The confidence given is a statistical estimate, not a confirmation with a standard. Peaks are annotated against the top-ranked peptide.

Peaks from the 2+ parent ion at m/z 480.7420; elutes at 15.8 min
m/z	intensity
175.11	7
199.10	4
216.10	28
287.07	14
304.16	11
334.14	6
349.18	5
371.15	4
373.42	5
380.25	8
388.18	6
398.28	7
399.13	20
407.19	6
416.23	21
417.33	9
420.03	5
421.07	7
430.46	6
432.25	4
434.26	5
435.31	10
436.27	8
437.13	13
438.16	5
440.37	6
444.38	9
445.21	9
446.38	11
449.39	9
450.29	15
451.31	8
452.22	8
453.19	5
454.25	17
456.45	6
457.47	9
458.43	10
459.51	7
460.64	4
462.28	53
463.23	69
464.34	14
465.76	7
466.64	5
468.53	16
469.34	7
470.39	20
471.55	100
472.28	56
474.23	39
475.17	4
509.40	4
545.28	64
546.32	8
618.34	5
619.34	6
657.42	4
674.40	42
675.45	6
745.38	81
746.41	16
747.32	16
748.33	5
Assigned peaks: 471.55 = prec-H2O²⁺, 745.38 = y7, 545.28 = y5, 674.40 = y6, 474.23 = y4, 216.10 = b2, 416.23 = b4, 399.13 = b4-NH3, 746.41 = y7 M+1, 287.07 = b3, 304.16 = y2, 546.32 = y5 M+1, 175.11 = y1, 675.45 = y6 M+1, 388.18 = a4, 475.17 = y4 M+1, 199.10 = b2-NH3
Best match: TNAEAGLER
Certainty: 0.99
Also possible: none
Modified residues: none; Calculated mass: 959.4672 Da; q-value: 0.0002

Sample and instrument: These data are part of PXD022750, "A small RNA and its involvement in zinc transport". The sample was taken from Haloferax volcanii. Experimental condition: strain: H66; genotype: wild type; material: cells; extract: cytosolic fraction; medium: Hv-Ca medium with uracil; time: exponential phase (OD650 0.6-0.74). Proteolysis was carried out with trypsin. Fragmentation by CID; spectra measured on LTQ Orbitrap Velos. MS2 resolution: low (0.5 m/z tolerance).